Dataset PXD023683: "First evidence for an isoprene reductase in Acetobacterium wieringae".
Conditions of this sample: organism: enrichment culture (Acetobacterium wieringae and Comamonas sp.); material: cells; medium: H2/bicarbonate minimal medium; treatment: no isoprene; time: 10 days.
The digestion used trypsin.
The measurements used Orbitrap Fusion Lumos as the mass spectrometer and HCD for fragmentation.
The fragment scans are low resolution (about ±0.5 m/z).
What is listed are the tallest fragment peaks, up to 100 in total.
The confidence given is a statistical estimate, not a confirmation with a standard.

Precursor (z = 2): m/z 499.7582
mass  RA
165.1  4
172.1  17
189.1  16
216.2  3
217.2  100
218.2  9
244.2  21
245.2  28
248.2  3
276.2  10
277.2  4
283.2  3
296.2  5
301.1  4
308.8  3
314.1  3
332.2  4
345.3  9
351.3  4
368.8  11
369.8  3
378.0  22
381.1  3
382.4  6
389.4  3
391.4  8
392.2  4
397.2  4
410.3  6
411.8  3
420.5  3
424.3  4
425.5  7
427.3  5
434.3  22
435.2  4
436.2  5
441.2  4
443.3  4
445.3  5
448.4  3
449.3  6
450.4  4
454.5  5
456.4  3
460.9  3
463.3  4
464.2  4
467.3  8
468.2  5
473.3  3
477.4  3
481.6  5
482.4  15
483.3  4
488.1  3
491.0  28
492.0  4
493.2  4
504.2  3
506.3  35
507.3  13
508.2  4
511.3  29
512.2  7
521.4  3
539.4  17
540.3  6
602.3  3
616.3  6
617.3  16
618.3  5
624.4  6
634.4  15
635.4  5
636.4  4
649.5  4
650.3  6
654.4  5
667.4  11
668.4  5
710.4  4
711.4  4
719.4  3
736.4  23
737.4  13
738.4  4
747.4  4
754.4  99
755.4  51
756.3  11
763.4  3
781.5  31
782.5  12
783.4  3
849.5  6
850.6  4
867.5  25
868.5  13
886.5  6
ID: MLSQGHTPK - secure
Measured neutral mass: 997.502 Da
Explained peaks:
244.2  y2
345.3  y3
482.4  y4
539.4  y5
667.4  y6
754.4  y7
378.0  y7^2
867.5  y8
434.3  y8^2
245.2  b2
332.2  b3
654.4  b6
650.3  y6-17
736.4  y7-18
849.5  y8-18
314.1  b3-18
443.3  b4-17
217.2  a2
491.0  parent-18^2
483.3  y4 13C
540.3  y5 13C
668.4  y6 13C
850.6  y8-18 13C
868.5  y8 13C